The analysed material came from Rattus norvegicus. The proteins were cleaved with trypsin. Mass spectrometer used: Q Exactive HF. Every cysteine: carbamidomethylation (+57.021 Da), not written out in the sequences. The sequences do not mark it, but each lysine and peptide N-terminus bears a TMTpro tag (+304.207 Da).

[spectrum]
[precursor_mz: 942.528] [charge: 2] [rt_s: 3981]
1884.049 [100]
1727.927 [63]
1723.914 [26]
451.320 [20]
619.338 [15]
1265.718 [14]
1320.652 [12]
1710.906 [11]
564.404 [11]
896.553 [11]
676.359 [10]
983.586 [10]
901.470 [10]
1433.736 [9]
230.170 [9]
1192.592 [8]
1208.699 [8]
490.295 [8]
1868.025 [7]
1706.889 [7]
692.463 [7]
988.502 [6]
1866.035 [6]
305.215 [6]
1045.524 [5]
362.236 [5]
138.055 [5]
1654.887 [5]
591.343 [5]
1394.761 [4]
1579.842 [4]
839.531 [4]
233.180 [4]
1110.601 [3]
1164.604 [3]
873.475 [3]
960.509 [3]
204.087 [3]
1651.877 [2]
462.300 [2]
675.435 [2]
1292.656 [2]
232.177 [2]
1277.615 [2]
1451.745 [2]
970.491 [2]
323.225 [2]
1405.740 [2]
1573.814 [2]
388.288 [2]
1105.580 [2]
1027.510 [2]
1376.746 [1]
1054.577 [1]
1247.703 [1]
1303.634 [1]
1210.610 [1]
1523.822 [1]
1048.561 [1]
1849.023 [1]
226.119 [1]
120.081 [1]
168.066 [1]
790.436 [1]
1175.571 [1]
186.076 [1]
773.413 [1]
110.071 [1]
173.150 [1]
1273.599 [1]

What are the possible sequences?
GQEGPQSGFQLK, probability 99%

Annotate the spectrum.
m/z 120.081: imm(F)
m/z 305.215: whole tag
m/z 362.236: b1
m/z 451.320: y1
m/z 462.300: a2
m/z 490.295: b2
m/z 564.404: y2
m/z 591.343: a3
m/z 619.338: b3
m/z 675.435: y3-NH3
m/z 676.359: b4
m/z 692.463: y3
m/z 773.413: b5
m/z 839.531: y4
m/z 873.475: a6
m/z 896.553: y5
m/z 901.470: b6
m/z 960.509: a7
m/z 970.491: b7-H2O
m/z 983.586: y6
m/z 988.502: b7
m/z 1027.510: b8-H2O
m/z 1045.524: b8
m/z 1164.604: a9
m/z 1175.571: b9-NH3
m/z 1192.592: b9
m/z 1208.699: y8
m/z 1247.703: y9-H2O
m/z 1265.718: y9
m/z 1292.656: a10
m/z 1303.634: b10-NH3
m/z 1320.652: b10
m/z 1376.746: y10-H2O
m/z 1394.761: y10
m/z 1405.740: a11
m/z 1433.736: b11
m/z 1884.049: precursor

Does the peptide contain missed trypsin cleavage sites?
No missed sites.